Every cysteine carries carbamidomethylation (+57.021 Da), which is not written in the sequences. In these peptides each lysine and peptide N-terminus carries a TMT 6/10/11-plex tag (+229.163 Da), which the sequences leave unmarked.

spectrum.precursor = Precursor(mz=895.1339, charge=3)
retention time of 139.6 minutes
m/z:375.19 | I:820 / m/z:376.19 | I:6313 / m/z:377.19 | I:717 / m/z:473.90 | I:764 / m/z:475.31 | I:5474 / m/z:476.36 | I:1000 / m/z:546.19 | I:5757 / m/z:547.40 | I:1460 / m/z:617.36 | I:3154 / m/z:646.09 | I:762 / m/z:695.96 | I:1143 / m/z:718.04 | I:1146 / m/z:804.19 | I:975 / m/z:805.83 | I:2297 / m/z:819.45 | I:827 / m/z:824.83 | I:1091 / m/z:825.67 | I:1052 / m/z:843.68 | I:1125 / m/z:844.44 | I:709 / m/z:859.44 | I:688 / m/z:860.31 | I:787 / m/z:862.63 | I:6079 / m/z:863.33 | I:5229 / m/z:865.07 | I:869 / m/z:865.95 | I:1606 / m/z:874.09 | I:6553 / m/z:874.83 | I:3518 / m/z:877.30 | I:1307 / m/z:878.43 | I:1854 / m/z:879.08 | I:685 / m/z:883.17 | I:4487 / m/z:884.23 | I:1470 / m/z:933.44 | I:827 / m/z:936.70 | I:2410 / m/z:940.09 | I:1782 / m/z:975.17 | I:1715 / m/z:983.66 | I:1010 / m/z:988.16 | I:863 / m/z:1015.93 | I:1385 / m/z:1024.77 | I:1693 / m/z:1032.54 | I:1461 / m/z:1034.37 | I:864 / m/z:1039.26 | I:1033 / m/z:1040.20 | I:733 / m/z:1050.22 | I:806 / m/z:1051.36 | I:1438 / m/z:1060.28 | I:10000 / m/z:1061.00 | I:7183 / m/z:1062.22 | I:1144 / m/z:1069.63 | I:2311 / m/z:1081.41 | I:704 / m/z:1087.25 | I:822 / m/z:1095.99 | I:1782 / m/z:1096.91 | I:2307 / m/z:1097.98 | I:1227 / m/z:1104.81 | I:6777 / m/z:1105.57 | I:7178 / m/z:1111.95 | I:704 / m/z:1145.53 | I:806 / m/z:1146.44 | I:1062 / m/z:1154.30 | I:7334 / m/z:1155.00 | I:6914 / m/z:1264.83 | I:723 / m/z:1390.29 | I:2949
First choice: PYVSDSPGQMVSNGVMSTAAVK
How sure: 0.99
Formula: C110[13C]8H193N27[15N]2O37S2
Matched intensity: 40%
Protein's organism: Mus musculus
Measured neutral mass: 2682.380 Da
Order taken from the database: P1-S6, P7-G8, Q9-V11, S12-G14
What each peak is: 376.19 is y(1) | 377.19 is y(1) 13C | 475.31 is y(2) | 476.36 is y(2) 13C | 546.19 is y(3) | 617.36 is y(4) | 695.96 is b(11) 2+ | 824.83 is b(14) 2+ | 860.31 is b(6)-H2O | 874.09 is b(15) 2+ | 878.43 is b(6) | 936.70 is y(7) | 940.09 is b(16) 2+ | 983.66 is b(17) 2+ | 1032.54 is b(8) | 1034.37 is b(18) 2+ | 1069.63 is b(19) 2+ | 1095.99 is b(20)-H2O 2+ | 1104.81 is b(20) 2+ | 1145.53 is b(21)-H2O 2+ | 1154.30 is b(21) 2+

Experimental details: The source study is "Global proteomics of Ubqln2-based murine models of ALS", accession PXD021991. The study covers Homo sapiens and Mus musculus. Sample details: material: hippocampus; tmt channels: Ubqln2 knockout and wild type littermates mixed; method: TMT10-plex SPS-MS3, Orbitrap Fusion; fraction: 11. Digestion of the proteins employed trypsin. Spectra were acquired by CID fragmentation. Fragment m/z values are accurate only to about 0.5.